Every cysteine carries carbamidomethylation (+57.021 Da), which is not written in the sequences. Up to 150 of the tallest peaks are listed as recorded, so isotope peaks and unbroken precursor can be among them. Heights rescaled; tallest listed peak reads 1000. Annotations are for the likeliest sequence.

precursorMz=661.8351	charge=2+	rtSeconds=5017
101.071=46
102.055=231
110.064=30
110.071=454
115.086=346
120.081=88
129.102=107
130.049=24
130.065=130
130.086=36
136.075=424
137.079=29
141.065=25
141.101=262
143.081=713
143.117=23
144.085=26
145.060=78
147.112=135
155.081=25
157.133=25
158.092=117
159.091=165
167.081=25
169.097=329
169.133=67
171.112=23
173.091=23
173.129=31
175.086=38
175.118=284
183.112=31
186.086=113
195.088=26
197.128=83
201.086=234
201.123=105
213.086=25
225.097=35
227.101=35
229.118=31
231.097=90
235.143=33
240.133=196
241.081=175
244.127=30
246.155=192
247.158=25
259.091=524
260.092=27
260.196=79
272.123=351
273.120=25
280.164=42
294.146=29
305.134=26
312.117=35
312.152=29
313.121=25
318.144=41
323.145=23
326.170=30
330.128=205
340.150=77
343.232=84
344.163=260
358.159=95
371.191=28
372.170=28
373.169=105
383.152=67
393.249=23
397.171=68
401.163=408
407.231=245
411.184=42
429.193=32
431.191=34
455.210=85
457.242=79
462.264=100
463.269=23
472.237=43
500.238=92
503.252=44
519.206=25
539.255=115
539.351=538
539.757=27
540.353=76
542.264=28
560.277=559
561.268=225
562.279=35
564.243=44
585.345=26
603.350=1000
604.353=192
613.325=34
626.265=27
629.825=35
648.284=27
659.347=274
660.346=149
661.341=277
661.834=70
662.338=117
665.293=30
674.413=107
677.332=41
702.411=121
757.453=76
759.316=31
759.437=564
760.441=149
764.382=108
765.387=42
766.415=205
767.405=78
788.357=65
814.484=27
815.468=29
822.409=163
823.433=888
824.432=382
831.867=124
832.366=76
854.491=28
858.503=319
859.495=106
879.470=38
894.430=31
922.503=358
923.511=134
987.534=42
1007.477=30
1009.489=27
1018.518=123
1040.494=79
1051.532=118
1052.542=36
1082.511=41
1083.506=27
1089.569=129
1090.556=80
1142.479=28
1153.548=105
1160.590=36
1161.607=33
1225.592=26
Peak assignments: 603.350 y5+; 823.433 y7+; 143.081 b2+; 759.437 y7-CH4SO+; 539.351 y5-CH4SO+; 136.075 imm. Y; 401.163 b4+; 824.432 y7+ M+1; 922.503 y8+; 272.123 b3+; 115.086 a2+; 858.503 y8-CH4SO+; 344.163 int PVM[Oxidation]; 407.231 y3+; 102.055 imm. E; 766.415 y6+; 330.128 int AEE; 604.353 y5+ M+1; 760.441 y7-CH4SO+ M+1; 147.112 y1+; 923.511 y8+ M+1; 702.411 y6-CH4SO+; 129.102 y1-H2O+; 373.169 a4+; 358.159 int EEV; 500.238 b5+; 343.232 y3-CH4SO+; 260.196 y2+; 457.242 int PVM[Oxidation]I; 340.150 int EEV-H2O; 540.353 y5-CH4SO+ M+1; 661.834 parent++; 383.152 b4-H2O+; 472.237 a5+; 318.144 int GYP; 130.086 y1-NH3+; 312.117 int AEE-H2O; 429.193 int AEEV; 244.127 a3+; 137.079 imm. Y M+1; 144.085 b2+ M+1
First choice: AAEEVGYPVM[Oxidation]IK
How sure: 99%
Modified residues: oxidation on M10
Error: -2.4 ppm
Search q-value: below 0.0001
Protein: Acetyl-CoA carboxylase 1 (Acaca, Q5SWU9)
Protein's organism: Mus musculus

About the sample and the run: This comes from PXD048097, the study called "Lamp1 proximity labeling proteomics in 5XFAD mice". Organism(s): Mus musculus. Cleavage enzyme: trypsin. Data were collected with HCD fragmentation on Q Exactive.